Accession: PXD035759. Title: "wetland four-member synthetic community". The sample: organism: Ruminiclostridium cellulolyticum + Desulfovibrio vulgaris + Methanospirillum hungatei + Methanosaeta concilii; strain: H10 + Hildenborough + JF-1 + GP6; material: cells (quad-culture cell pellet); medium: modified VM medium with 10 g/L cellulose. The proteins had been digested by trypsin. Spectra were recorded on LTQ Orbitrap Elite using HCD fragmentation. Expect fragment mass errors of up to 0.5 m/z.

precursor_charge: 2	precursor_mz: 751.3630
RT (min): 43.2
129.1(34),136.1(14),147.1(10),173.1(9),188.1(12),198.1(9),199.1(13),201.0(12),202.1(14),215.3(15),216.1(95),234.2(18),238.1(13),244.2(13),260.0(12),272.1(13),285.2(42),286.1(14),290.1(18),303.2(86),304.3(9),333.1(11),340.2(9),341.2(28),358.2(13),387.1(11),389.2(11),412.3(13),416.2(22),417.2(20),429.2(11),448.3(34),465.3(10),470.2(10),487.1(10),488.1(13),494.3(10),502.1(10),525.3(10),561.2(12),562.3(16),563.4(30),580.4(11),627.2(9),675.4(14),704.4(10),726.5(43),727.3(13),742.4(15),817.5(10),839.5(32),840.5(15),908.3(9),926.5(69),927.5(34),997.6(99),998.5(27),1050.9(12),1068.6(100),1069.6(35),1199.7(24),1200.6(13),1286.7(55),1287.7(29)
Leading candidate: TNSMAASLYDTLSK, 0.99
Mods: none
Chemical formula: C63H104N16O24S
Error: -1.0 ppm
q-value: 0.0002
Protein match: UvrD-like helicase ATP-binding domain-containing protein (Ccel_1050, B8I9F0)
Residues: 610-623
Precursor neutral mass: 1500.711 Da
Ions assigned: y1 at 147.1 | y2 at 234.2 | y4 at 448.3 | y5 at 563.4 | y6 at 726.5 | y7 at 839.5 | y8 at 926.5 | y9 at 997.6 | y10 at 1068.6 | y11 at 1199.7 | y12 at 1286.7 | b2 at 216.1 | b3 at 303.2 | y1-18 at 129.1 | b2-18 at 198.1 | b2-17 at 199.1 | b3-18 at 285.2 | b4-18 at 416.2 | b5-18 at 487.1 | b5-17 at 488.1 | a2 at 188.1 | p-18^2+ at 742.4 | immonium Y at 136.1 | y6 isotope at 727.3 | y7 isotope at 840.5 | y8 isotope at 927.5 | y9 isotope at 998.5 | y10 isotope at 1069.6 | y11 isotope at 1200.6 | y12 isotope at 1287.7